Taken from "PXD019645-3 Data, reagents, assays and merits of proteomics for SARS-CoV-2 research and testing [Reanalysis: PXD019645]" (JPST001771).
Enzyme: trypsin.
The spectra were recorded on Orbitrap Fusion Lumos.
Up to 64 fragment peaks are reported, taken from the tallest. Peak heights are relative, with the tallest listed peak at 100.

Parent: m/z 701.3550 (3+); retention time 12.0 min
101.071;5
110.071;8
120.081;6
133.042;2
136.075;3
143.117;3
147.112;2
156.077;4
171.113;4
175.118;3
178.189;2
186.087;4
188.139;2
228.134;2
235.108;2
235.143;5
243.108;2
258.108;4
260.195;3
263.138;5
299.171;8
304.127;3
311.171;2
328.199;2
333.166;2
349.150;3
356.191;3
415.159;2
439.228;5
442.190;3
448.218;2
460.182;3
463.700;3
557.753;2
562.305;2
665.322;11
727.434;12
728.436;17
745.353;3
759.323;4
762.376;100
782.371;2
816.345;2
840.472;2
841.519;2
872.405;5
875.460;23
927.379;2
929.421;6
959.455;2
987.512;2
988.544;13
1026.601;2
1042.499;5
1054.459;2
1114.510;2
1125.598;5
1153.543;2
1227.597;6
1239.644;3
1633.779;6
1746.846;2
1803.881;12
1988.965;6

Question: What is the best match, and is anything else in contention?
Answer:
* LGQGLC(cam)SFNHLLPPEYTR (prob. 99%)

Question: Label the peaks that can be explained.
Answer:
101.071: imm Q
110.071: imm H
120.081: imm F
133.042: imm C(cam)
136.075: imm Y
143.117: a2
171.113: b2
175.118: y1
186.087: internal GQ
235.108: internal SF
243.108: internal GQG
299.171: b3
328.199: a4
333.166: y5^2
349.150: internal SFN
356.191: b4
439.228: y3
557.753: b10^2
665.322: y5
745.353: y6-NH3
762.376: y6
875.460: y7
988.544: y8
1114.510: b10
1125.598: y9
1227.597: b11
1239.644: y10
1633.779: y13
1746.846: y14
1803.881: y15
1988.965: y17